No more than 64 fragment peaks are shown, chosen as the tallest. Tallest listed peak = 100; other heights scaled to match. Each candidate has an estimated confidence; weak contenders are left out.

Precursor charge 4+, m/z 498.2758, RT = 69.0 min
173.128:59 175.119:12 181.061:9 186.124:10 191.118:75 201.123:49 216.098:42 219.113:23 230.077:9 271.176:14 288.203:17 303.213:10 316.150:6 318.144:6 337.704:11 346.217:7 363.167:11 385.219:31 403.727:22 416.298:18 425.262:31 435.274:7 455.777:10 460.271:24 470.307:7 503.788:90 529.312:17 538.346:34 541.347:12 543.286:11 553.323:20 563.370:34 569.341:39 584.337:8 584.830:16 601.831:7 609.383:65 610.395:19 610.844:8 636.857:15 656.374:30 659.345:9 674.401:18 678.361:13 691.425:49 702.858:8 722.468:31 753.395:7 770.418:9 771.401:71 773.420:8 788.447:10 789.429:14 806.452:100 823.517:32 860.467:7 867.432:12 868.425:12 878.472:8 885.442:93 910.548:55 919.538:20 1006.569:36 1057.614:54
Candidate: DLRLASDNVSIDQFLRK (0.99)
Calculated monoisotopic mass: 1989.0643 Da
Intensity explained: 53%
Bonds covered: 12 of 16
Species: Homo sapiens
Annotation: 201.12 (a2), 230.08 (internal-DN), 303.21 (y2), 316.15 (internal-SID), 337.70 (y5-17^2), 346.22 (y5^2), 385.22 (b3), 403.73 (y6^2), 416.30 (y3), 460.27 (y7^2), 503.79 (y8^2), 541.35 (a5), 553.32 (y9^2), 563.37 (y4), 569.34 (b5), 601.83 (y10-17^2), 656.37 (b6), 659.35 (y11-17^2), 674.40 (y5-17), 691.43 (y5), 702.86 (y12-17^2), 753.40 (b7-18), 771.40 (b7), 788.45 (y6-18), 789.43 (y6-17), 806.45 (y6), 867.43 (b8-18), 885.44 (b8), 919.54 (y7), 1006.57 (y8)

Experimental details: Source organism: Homo sapiens. The sample: strain: U2OS; treatment: hydroxyurea; time: 2 h; extract: His10-SUMO-2 conjugate purification (denaturing). Cleavage enzyme: trypsin. The fragmentation method was HCD.